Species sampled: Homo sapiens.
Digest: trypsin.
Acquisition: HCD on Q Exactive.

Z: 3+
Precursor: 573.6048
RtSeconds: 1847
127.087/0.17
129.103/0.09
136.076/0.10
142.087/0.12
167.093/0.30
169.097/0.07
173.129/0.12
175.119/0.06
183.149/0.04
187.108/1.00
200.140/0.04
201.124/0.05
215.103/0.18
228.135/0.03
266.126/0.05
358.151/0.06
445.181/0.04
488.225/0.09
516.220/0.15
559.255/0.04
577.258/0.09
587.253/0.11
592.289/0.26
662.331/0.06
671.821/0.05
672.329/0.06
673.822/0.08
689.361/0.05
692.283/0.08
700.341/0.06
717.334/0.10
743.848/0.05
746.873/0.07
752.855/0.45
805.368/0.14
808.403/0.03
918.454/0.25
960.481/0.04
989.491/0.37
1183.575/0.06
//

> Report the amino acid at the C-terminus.
Glycine, symbol G.

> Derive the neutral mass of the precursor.
Neutral mass: 1717.793 Da; formula: (m/z − 1.00728) × 3.

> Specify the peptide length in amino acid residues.
It has 15 residues.

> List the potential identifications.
{"DVASYH[Carbamidomethyl]ALLDREESG": 0.90}

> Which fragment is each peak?
136.08  imm(Y)
187.11  a2+
215.10  b2+
266.13  internal H[Carbamidomethyl]A
358.15  internal YH[Carbamidomethyl]
445.18  internal SYH[Carbamidomethyl]
516.22  internal ASYH[Carbamidomethyl]
577.26  y5+
592.29  y10++
673.82  y11++
692.28  y6+
717.33  y12++
743.85  y13-H2O++
752.86  y13++
805.37  y7+
918.45  y8+
989.49  y9+
1183.58  y10+

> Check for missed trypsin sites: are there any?
1: after R11.